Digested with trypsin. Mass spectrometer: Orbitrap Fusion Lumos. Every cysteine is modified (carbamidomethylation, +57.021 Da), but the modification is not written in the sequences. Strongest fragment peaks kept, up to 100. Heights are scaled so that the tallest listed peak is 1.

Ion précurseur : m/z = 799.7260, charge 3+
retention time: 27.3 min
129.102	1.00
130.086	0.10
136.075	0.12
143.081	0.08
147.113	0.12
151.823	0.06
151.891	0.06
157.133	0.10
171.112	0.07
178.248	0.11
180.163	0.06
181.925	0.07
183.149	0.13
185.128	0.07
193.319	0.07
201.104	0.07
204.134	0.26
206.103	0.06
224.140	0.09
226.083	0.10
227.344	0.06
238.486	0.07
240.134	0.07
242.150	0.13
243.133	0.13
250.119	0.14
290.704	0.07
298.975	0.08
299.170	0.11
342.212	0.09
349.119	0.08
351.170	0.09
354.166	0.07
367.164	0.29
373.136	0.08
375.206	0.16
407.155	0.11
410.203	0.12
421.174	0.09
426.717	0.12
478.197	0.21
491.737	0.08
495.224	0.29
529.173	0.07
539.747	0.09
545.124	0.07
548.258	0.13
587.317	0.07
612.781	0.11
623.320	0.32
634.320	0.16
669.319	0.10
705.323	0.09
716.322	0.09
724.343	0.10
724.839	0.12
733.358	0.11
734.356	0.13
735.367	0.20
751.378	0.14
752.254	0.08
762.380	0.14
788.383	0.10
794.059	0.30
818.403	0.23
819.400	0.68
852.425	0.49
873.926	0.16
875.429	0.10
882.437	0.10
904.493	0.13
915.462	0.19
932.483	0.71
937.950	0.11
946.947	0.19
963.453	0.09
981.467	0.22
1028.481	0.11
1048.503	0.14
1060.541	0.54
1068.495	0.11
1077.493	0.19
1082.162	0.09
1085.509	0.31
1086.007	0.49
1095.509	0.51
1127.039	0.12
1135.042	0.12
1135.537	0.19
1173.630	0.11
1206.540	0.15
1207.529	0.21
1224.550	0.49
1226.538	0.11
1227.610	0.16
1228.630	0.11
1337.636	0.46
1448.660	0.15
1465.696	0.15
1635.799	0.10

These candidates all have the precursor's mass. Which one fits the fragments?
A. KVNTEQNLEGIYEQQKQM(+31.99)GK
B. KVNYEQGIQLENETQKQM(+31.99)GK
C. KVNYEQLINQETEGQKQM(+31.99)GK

The answer is B, KVNYEQGIQLENETQKQM(+31.99)GK. Matched b and y ions by option: 10 for A, 33 for B and 17 for C.

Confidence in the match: 90%
Annotated peaks: 129.10 (y1-H2O+), 130.09 (y1-NH3+), 136.08 (immonium Y), 147.11 (y1+), 171.11 (int. GI), 204.13 (y2+), 242.15 (int. IQ), 243.13 (int. LE), 299.17 (int. QGI), 342.21 (b3+), 349.12 (int. QM(+31.99)G), 367.16 (y3+), 373.14 (int. ENE), 407.16 (int. NYE), 410.20 (b7++), 421.17 (int. YEQ), 426.72 (y7++), 478.20 (y4-NH3+), 495.22 (y4+), 539.75 (y9-NH3++), 548.26 (y9++), 587.32 (b10++), 612.78 (y10++), 623.32 (y5+), 634.32 (b5+), 669.32 (y11++), 724.34 (y12-H2O++), 724.84 (y12-NH3++), 733.36 (y12++), 734.36 (y6-NH3+), 751.38 (y6+), 762.38 (b6+), 794.06 (prec-NH3+++), 818.40 (y14++), 819.40 (b7+), 852.43 (y7+), 873.93 (y15-NH3++), 882.44 (y15++), 904.49 (a8+), 915.46 (b8-NH3+), 932.48 (b8+), 937.95 (y16-H2O++), 946.95 (y16++), 963.45 (y8-H2O+), 981.47 (y8+), 1028.48 (y17++), 1060.54 (b9+), 1077.49 (y9-H2O+), 1085.51 (y18++), 1086.01 (y18++ iso1), 1095.51 (y9+), 1135.04 (y19++), 1135.54 (y19++ iso1), 1173.63 (b10+), 1206.54 (y10-H2O+), 1207.53 (y10-NH3+), 1224.55 (y10+), 1337.64 (y11+), 1448.66 (y12-NH3+), 1465.70 (y12+), 1635.80 (y14+)